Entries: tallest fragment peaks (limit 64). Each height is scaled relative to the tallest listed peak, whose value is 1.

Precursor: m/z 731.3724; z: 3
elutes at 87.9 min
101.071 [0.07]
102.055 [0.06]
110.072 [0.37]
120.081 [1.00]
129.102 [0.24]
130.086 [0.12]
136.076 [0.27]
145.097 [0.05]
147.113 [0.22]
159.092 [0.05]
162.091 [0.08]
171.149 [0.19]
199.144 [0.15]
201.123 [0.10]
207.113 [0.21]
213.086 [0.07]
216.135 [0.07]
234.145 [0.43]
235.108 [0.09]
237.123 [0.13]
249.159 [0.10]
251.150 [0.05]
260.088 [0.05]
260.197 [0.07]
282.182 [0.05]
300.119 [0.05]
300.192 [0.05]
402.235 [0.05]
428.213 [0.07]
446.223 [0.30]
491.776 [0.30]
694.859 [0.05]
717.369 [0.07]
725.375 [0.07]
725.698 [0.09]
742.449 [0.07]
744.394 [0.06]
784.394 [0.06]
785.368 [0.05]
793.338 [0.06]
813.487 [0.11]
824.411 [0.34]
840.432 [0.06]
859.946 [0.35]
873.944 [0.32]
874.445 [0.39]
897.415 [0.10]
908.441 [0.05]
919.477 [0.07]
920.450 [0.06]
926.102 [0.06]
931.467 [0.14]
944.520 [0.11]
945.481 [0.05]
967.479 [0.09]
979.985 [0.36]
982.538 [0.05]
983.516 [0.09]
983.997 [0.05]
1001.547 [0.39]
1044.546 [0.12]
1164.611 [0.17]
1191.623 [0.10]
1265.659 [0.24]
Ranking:
1. VNDRRILDGMFAVCGVPDSK (probable)
Modifications: none | Molecular formula: C93H154N28O29S2 | Theoretical neutral mass: 2191.0878 Da | Matched intensity: 47% | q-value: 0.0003 | From protein: Histidine--tRNA ligase, cytoplasmic (Hars1, Q61035) | Position in protein: 211-230 | Taxon: Mus musculus | Observed mass: 2191.095 Da | Stretches of unproven order: V1-D8, G9-A12, C14-G15, P17-D18
Ion assignments: 120.081 imm. F, 129.102 y1-H2O, 130.086 y1-NH3, 147.113 y1, 213.086 int PD, 216.135 y2-H2O, 234.145 y2, 300.119 int PDS, 428.213 y4-H2O, 446.223 y4, 491.776 b8^2, 694.859 b12^2, 725.698 parent-NH3^3, 744.394 b13^2, 824.411 b15^2, 873.944 b16^2, 874.445 b16^2 13C, 979.985 b18^2, 982.538 b8
Likely interfering peptide: FSGDLDDQTCREDLHFLFSNHGEIK (4+), giving 235.108 b2, 260.197 y2, 784.394 y7, 931.467 y8, 1044.546 y9, 1191.623 y10

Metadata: The biological material was derived from Mus musculus. Label-free total protein approach proteomics comparing young (1 month) and aged (22 month) mouse brains. Hippocampus, frontal cortex and cerebellum from five animals per age group were analysed to assess age-related changes in energy metabolism and neurotransmission proteins. Experimental condition: strain: C57BL/10J; extract: SDS lysate, MED FASP LysC and trypsin digest. Digestion: trypsin. Which instrument and fragmentation? Q Exactive HF and HCD.